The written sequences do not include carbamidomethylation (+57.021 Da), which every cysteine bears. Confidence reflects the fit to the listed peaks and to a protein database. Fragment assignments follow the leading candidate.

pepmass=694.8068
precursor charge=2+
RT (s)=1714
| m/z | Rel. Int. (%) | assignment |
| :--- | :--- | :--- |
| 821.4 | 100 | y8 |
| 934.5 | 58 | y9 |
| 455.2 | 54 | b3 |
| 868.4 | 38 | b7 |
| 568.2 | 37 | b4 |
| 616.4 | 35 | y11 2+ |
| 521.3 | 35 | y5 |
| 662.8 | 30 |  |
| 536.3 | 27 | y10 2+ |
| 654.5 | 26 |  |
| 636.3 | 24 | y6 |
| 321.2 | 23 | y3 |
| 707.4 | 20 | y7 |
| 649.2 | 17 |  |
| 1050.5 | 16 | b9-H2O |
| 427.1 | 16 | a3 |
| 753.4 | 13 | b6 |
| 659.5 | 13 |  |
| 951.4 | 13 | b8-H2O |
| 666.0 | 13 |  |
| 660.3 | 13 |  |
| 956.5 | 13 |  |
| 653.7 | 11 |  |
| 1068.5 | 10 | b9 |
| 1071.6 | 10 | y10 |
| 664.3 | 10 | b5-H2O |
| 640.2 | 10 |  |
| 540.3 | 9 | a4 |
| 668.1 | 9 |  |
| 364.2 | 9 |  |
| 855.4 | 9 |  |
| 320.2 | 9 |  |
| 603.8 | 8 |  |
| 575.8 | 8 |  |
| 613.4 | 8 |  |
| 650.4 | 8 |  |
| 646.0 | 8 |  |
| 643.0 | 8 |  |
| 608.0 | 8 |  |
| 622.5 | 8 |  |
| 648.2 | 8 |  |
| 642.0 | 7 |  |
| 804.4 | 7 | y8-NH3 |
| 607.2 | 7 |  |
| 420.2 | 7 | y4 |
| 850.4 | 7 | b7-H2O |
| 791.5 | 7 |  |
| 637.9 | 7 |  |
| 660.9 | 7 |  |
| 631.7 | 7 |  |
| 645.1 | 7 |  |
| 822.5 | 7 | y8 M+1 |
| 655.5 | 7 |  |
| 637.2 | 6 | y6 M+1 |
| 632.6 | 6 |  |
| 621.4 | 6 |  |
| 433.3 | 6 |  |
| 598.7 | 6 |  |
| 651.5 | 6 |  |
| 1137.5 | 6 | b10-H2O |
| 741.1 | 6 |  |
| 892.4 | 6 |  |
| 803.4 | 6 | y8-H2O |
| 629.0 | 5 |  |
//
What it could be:
1) [Formyl]-ECHLNADTVSSK, 90%
Modified residues: formylation on the N-terminus | Molecular formula: C55H89N17O23S | Share of listed intensity explained: 63% | Taxon: Rattus norvegicus

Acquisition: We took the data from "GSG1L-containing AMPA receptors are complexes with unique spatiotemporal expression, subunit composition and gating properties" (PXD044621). Organism(s): Rattus norvegicus. The study characterises AMPA receptor complexes containing the auxiliary subunit GSG1L in rat brain. GSG1L-containing complexes were affinity purified from solubilized brain membranes of wild-type rats with three anti-GSG1L antibodies, with GSG1L knockout brain as negative control, and co-purified proteins were quantified by LC-MS/MS. The proteins underwent trypsin digestion. Instrument used: LTQ Orbitrap Elite. Expect fragment mass errors of up to 0.5 m/z.